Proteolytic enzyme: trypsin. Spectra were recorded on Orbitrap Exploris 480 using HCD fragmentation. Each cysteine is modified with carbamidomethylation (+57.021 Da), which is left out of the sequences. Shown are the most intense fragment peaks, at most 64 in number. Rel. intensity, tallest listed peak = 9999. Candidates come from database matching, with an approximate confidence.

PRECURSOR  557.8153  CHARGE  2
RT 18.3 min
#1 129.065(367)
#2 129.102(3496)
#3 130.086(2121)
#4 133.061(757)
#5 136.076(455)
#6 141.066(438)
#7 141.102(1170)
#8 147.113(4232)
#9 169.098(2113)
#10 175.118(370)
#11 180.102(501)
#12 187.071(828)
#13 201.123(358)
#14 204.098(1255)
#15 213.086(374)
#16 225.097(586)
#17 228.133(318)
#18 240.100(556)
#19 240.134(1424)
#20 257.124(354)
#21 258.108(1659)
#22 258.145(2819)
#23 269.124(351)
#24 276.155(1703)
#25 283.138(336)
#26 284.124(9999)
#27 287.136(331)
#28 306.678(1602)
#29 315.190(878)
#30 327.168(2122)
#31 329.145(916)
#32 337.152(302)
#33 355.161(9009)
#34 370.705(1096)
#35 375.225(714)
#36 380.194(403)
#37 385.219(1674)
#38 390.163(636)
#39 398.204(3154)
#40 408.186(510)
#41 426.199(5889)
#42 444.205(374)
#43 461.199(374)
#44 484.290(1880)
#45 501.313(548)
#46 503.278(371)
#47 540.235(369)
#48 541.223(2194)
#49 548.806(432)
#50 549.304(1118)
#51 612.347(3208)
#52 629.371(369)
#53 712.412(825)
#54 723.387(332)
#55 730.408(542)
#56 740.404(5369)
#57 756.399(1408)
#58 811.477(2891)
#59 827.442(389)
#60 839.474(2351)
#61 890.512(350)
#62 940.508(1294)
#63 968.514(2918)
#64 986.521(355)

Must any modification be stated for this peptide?
No.

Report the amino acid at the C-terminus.
K = lysine.

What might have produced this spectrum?
RIDVQQVEK
Probability: 99%

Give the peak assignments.
ion	m/z
y(1)	147.113
y(2)	276.155
y(3)	375.225
y(4)	503.278
y(6)	730.408
b(3)	385.219
b(4)	484.290
b(5)	612.347
b(5)++	306.678
b(6)	740.404
b(6)++	370.705
b(7)	839.474
b(8)	968.514
y(1)-H2O	129.102
y(1)-NH3	130.086
y(2)-H2O	258.145
y(8)-H2O	940.508
a(6)	712.412
a(7)	811.477
precursor-H2O++	548.806
precursor-NH3++	549.304

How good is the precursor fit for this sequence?
Error +1.6 ppm vs. calculated m/z 557.8144.

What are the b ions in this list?
b3, b4, b5, b6, b7 and b8.